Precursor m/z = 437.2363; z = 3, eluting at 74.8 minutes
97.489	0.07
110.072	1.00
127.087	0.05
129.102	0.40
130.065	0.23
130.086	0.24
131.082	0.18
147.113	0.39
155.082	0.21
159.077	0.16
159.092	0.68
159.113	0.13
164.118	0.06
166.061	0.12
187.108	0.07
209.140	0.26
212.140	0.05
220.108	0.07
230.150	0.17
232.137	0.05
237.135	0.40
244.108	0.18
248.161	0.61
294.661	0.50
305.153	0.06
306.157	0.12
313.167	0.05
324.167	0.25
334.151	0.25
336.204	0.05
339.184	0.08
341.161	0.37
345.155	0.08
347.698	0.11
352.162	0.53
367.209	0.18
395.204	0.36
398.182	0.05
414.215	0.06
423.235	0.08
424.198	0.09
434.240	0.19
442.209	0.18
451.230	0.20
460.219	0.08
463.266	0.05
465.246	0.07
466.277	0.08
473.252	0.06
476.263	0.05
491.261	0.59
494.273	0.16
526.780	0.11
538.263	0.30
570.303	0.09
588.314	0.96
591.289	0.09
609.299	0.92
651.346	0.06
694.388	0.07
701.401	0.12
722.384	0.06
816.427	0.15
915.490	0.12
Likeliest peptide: ASVHVDLPGWTK
Chance of being right: 0.99
Chemical formula: C60H92N16O17
Monoisotopic mass: 1308.6826 Da
Error: +3.4 ppm
Cleavages seen: 10 of 11
Neutral mass: 1308.687 Da
Order not shown by the fragments: A1-S2
Explained peaks: y1 (147.11), y2 (248.16), y3 (434.24), y4 (491.26), y5 (588.31), y5 2+ (294.66), y6 (701.40), y7 (816.43), y8 (915.49), y9 2+ (526.78), b2 (159.08), b4 (395.20), b5 (494.27), b6 (609.30), b6 2+ (305.15), b7 (722.38), y1-H2O (129.10), y1-NH3 (130.09), y4-H2O (473.25), y5-H2O (570.30), b5-H2O (476.26), b6-H2O (591.29), a2 (131.08), a3 (230.15), a4 (367.21), a5 (466.28), a7 (694.39), int(PG-CO) (127.09), int(PG) (155.08), int(SV-CO) (159.11), int(SV) (187.11), int(VH-CO) (209.14), int(VH) (237.14), int(GW) (244.11), int(SVH-H2O) (306.16), int(SVH) (324.17), int(VHV) (336.20), int(PGW) (341.16), int(GWT) (345.16), int(HVD) (352.16), int(SVHV) (423.24), int(PGWT) (442.21), int(VHVD) (451.23), int(HVDL) (465.25), imm. H (110.07), imm. W (159.09)

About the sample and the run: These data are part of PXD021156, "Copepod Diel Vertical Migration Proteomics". Experimental condition: organism: Pleuromamma xiphias; material: whole body (single copepod); setting: open ocean, subtropical Atlantic, plankton tow. The peptides result from digestion with trypsin. For these measurements the instrument was Q Exactive and fragmentation was done by HCD.